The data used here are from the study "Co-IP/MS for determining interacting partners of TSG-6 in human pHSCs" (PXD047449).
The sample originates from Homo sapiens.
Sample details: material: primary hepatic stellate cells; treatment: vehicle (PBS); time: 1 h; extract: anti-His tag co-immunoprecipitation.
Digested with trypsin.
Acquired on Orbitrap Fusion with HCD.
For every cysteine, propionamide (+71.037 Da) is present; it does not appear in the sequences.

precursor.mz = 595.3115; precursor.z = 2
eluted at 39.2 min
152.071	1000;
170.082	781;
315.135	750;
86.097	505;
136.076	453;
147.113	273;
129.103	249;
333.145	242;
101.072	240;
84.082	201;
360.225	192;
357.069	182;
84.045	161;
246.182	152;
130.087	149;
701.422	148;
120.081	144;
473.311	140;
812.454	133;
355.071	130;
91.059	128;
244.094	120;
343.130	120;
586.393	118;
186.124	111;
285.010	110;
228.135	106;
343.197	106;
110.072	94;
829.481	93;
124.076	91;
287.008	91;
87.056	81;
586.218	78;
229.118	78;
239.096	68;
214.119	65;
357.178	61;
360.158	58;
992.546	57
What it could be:
- (-17.03)-QTEFDLINVK	fair, 80%
- (-17.03)-QTFEDLINVK	speculative, 15%
Ions assigned, taking the likeliest candidate: {"y1": 147.113, "y2": 246.182, "y3": 360.225, "y4": 473.311, "y5": 586.393, "y6": 701.422, "y1-H2O": 129.103, "y1-NH3": 130.087, "y3-NH3": 343.197, "b5-H2O": 586.218, "a1": 84.045, "Imm-K-NH3": 84.082, "Imm-L/I": 86.097, "Imm-N": 87.056, "Imm-Q": 101.072, "Imm-F": 120.081}